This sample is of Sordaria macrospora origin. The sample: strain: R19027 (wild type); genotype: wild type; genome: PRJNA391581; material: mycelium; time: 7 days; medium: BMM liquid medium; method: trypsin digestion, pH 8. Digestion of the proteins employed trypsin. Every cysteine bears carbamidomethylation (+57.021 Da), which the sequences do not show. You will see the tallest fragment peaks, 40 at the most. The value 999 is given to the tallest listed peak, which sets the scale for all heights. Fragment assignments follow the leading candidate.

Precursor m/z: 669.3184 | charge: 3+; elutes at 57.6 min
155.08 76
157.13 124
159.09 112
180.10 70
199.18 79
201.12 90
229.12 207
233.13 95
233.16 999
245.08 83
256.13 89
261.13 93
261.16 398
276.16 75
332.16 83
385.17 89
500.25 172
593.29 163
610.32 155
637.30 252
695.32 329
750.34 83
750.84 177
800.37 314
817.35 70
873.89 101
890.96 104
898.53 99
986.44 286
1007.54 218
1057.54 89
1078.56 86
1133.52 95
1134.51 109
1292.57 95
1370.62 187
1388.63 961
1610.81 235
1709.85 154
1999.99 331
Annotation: 276.16 [y(2) +EK], 500.25 [y(4) +SH], 637.30 [y(5) +H], 800.37 [y(6) +Y], 986.44 [y(7) +W], 1133.52 [y(8) +F], 1388.63 [y(11) +PGT], 261.16 [b(2) +FL], 1370.62 [y(11)-H2O], 750.34 [y(12)-H2O²⁺], 233.16 [a(2)], 155.08 [internal-PG], 201.12 [internal-LD-CO], 229.12 [internal-LD], 245.08 [internal-DE], 256.13 [internal-PGT], 385.17 [internal-EPGT], 159.09 [Imm-W]
Potential peptides:
- FLLDEPGTFWYHSHEK (0.99)
PTMs: none
Elemental formula: C96H128N22O26
Calculated monoisotopic mass: 2004.9370 Da
Share of listed intensity explained: 60%
Bond coverage: 8 of 15
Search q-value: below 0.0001
Precursor neutral mass: 2004.933 Da